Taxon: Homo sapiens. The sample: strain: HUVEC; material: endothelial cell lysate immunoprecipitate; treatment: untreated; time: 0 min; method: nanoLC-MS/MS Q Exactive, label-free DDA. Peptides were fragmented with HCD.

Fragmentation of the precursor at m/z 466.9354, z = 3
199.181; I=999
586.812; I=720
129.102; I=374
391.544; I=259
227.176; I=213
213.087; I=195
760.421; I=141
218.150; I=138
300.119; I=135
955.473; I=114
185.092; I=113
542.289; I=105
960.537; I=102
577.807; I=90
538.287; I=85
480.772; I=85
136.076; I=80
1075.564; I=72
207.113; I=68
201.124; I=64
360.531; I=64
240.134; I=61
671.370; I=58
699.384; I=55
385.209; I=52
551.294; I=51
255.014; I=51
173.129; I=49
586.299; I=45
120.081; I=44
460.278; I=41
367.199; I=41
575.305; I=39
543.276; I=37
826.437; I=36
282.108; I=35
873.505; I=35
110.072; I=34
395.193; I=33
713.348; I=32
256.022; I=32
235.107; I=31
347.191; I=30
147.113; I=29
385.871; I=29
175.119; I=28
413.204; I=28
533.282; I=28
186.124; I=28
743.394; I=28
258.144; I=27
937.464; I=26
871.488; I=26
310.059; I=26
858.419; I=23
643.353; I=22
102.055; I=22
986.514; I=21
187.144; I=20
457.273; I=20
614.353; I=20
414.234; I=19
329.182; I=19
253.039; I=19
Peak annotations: 218.150 = y2, 347.191 = y3, 460.278 = y4, 575.305 = y5, 760.421 = y7, 873.505 = y8, 960.537 = y9, 480.772 = y9²⁺, 1075.564 = y10, 538.287 = y10²⁺, 586.812 = y11²⁺, 391.544 = y11³⁺, 643.353 = y12²⁺, 227.176 = b2, 201.124 = y2-NH3, 329.182 = y3-H2O, 743.394 = y7-NH3, 577.807 = y11-H2O²⁺, 199.181 = a2, 185.092 = internal PD-CO, 186.124 = internal GK, 213.087 = internal PD, 240.134 = internal EK-H2O, 258.144 = internal EK, 282.108 = internal PDS-H2O, 300.119 = internal PDS, 413.204 = internal IPDS, 414.234 = internal IGKD, 102.055 = imm. E
Best hit: LIPDSIGKDIEKA
Confidence in the match: 99%
Alternatives: none
Modified residues: none | Calculated monoisotopic mass: 1397.7766 Da | Cleavages seen: 10 of 12 | Taxon: Homo sapiens | Precursor neutral mass: 1397.784 Da | Residues the ladder does not order: G7-K8, K12-A13